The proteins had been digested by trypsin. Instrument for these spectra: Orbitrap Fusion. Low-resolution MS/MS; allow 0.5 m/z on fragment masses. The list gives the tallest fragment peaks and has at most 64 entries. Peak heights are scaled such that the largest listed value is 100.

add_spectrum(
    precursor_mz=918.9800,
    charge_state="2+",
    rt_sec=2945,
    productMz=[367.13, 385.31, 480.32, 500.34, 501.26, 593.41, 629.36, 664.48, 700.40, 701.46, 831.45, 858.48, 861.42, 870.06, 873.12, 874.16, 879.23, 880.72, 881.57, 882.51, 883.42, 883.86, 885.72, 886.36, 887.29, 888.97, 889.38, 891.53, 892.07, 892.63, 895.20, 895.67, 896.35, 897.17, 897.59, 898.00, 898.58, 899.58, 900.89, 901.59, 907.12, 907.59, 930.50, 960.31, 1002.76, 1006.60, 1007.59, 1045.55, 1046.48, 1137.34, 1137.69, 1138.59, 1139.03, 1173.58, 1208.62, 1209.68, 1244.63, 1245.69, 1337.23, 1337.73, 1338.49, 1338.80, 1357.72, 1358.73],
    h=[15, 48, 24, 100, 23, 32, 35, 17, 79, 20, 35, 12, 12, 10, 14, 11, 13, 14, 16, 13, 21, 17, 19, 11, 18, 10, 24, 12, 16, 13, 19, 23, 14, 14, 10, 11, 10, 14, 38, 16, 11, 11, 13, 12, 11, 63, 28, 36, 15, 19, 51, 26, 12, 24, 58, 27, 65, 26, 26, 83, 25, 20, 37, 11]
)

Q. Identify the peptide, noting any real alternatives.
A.
#1 [Gln->pyro-Glu]-QLAAIIAQDVMAEDPIR, secure, 99%

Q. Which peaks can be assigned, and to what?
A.
- y4+, 500.34
- b13+, 1337.73
- y6+, 700.40
- y11+, 1244.63
- b10+, 1006.60
- b12+, 1208.62
- b11+, 1137.69
- y3+, 385.31
- y12+, 1357.72
- y9+, 1045.55
- y5+, 629.36
- y7+, 831.45
- b6+, 593.41
- b10+ isotope, 1007.59
- b12+ isotope, 1209.68
- b11+ isotope, 1138.59
- y11+ isotope, 1245.69
- b5+, 480.32
- y10+, 1173.58
- y4+ isotope, 501.26
- y6+ isotope, 701.46
- b7+, 664.48
- b4+, 367.13
- y9+ isotope, 1046.48
- y8+, 930.50
- b9+, 907.59
- y12+ isotope, 1358.73

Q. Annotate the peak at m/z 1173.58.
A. m/z 1173.58 is due to y10+, that is, the last 10 residues (QDVMAEDPIR), charge 1+.

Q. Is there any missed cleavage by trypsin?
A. Count: 0.